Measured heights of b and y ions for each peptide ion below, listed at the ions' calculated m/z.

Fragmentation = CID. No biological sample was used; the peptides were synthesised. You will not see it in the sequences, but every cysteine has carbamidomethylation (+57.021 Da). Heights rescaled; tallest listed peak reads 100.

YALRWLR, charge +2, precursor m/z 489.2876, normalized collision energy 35
• 803.456 → 100 = b6
• 474.282 → 44 = y3
• 175.119 → 42 = y1
• 235.108 → 29 = b2
• 504.293 → 23 = b4
• 690.372 → 18 = b5
• 372.237 → 17 = y5++
• 407.756 → 10 = y6++
• 288.203 → 7 = y2
• 315.695 → 6 = y4++
• 743.468 → 4 = y5
• 348.192 → 3 = b3
• 630.383 → 3 = y4
• 814.505 → 2 = y6
• 402.232 → 1 = b6++

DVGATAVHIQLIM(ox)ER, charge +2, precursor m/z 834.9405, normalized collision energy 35
• 1055.567 → 100 = y8
• 805.424 → 56 = y6
• 777.427 → 48 = y14++
• 918.508 → 46 = y7
• 992.516 → 33 = b10
• 751.373 → 33 = b8
• 864.457 → 32 = b9
• 1154.635 → 29 = y9
• 727.893 → 28 = y13++
• 663.864 → 24 = y11++
• 1218.684 → 23 = b12
• 614.314 → 19 = b7
• 677.365 → 19 = y5
• 564.281 → 19 = y4
• 613.340 → 18 = y10++
• 1105.600 → 16 = b11
• 451.197 → 16 = y3
• 515.246 → 16 = b6
• 1225.672 → 16 = y10
• 1326.720 → 11 = y11
• 444.209 → 10 = b5
• 1494.762 → 9 = b14
• 683.363 → 8 = b13++
• 528.287 → 7 = y8++
• 577.821 → 6 = y9++
• 1365.719 → 6 = b13
• 343.161 → 5 = b4
• 304.162 → 4 = y2
• 553.304 → 2 = b11++
• 272.124 → 2 = b3
• 376.190 → 1 = b8++
• 1454.778 → 1 = y13
• 1397.757 → 1 = y12

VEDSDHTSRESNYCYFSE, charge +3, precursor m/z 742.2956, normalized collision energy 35
• 995.897 → 100 = b16++
• 922.363 → 49 = b15++
• 1039.413 → 41 = b17++
• 840.341 → 15 = y13++
• 840.831 → 15 = b14++
• 998.884 → 8 = y16++
• 235.092 → 7 = y2
• 705.255 → 6 = y5
• 760.816 → 6 = b13++
• 679.284 → 6 = b12++
• 683.263 → 5 = b6
• 545.224 → 4 = y4
• 382.161 → 4 = y3
• 982.361 → 4 = y7
• 677.772 → 3 = y10++
• 721.288 → 3 = y11++
• 546.204 → 3 = b5
• 868.318 → 3 = y6
• 431.177 → 3 = b4
• 514.226 → 2 = b9++
• 622.263 → 2 = b11++
• 941.371 → 2 = y15++
• 897.855 → 1 = y14++
• 871.343 → 1 = b8
• 1063.406 → 1 = y17++
• 1027.444 → 1 = b9
• 784.311 → 1 = b7
• 229.118 → 1 = b2
• 342.135 → 1 = b6++
• 344.145 → 1 = b3
• 1354.537 → 1 = y10
• 1156.487 → 1 = b10
• 392.659 → 1 = b7++
• 436.175 → 1 = b8++
• 1069.393 → 1 = y8
• 1198.436 → 1 = y9
• 1357.562 → 1 = b12
• 1243.519 → 1 = b11

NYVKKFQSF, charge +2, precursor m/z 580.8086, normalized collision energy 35
• 883.504 → 100 = y7
• 784.435 → 96 = y6
• 377.182 → 56 = b3
• 523.787 → 49 = y8++
• 278.114 → 46 = b2
• 656.340 → 46 = y5
• 528.245 → 20 = y4
• 253.118 → 20 = y2
• 253.142 → 20 = b4++
• 442.255 → 20 = y7++
• 908.499 → 16 = b7
• 498.269 → 14 = b8++
• 780.440 → 12 = b6
• 633.372 → 8 = b5
• 381.177 → 5 = y3
• 392.721 → 4 = y6++
• 505.277 → 3 = b4
• 166.086 → 3 = y1
• 454.753 → 2 = b7++
• 1046.567 → 1 = y8
• 995.531 → 1 = b8
• 390.724 → 1 = b6++
• 317.190 → 1 = b5++

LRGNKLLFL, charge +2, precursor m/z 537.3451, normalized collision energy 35
• 471.798 → 100 = b8++
• 795.520 → 75 = b7
• 279.170 → 41 = y2
• 480.803 → 35 = y8++
• 682.436 → 34 = b6
• 398.264 → 33 = b7++
• 569.352 → 20 = b5
• 441.257 → 10 = b4
• 341.722 → 8 = b6++
• 270.192 → 5 = b2
• 374.242 → 3 = y6++
• 804.498 → 3 = y7
• 942.588 → 3 = b8
• 505.338 → 1 = y4
• 633.433 → 1 = y5
• 285.180 → 1 = b5++
• 402.753 → 1 = y7++
• 960.599 → 1 = y8
• 747.476 → 1 = y6
• 317.220 → 1 = y5++
• 221.132 → 1 = b4++

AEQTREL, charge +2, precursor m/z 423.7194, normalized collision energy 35
• 646.352 → 100 = y5
• 323.680 → 65 = y5++
• 518.293 → 43 = y4
• 201.087 → 40 = b2
• 417.246 → 39 = y3
• 715.337 → 22 = b6
• 586.294 → 20 = b5
• 388.201 → 19 = y6++
• 358.172 → 14 = b6++
• 329.146 → 11 = b3
• 261.145 → 5 = y2
• 430.193 → 4 = b4
• 132.102 → 4 = y1
• 293.651 → 1 = b5++
• 775.394 → 1 = y6

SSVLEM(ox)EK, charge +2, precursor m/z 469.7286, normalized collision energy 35
• 665.317 → 100 = y5
• 552.233 → 57 = y4
• 764.386 → 48 = y6
• 382.697 → 41 = y6++
• 274.140 → 20 = b3
• 387.224 → 16 = b4
• 423.191 → 13 = y3
• 175.071 → 13 = b2
• 147.113 → 5 = y1
• 516.266 → 4 = b5
• 792.344 → 3 = b7
• 426.213 → 3 = y7++
• 276.155 → 3 = y2
• 276.620 → 3 = y4++
• 663.302 → 2 = b6
• 851.418 → 1 = y7
• 333.162 → 1 = y5++

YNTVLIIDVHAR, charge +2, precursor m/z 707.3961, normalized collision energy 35
• 936.562 → 100 = y8
• 823.478 → 92 = y7
• 482.283 → 52 = y4
• 597.310 → 46 = y5
• 568.843 → 24 = y10++
• 1239.673 → 21 = b11
• 1035.631 → 19 = y9
• 1168.636 → 14 = b10
• 591.314 → 13 = b5
• 1136.679 → 13 = y10
• 383.215 → 12 = y3
• 379.161 → 11 = b3
• 278.114 → 10 = b2
• 932.509 → 8 = b8
• 710.394 → 7 = y6
• 478.230 → 7 = b4
• 625.864 → 5 = y11++
• 620.340 → 5 = b11++
• 246.156 → 5 = y2
• 1031.577 → 4 = b9
• 518.319 → 4 = y9++
• 817.482 → 4 = b7
• 412.243 → 1 = y7++
• 468.785 → 1 = y8++
• 355.701 → 1 = y6++
• 1250.722 → 1 = y11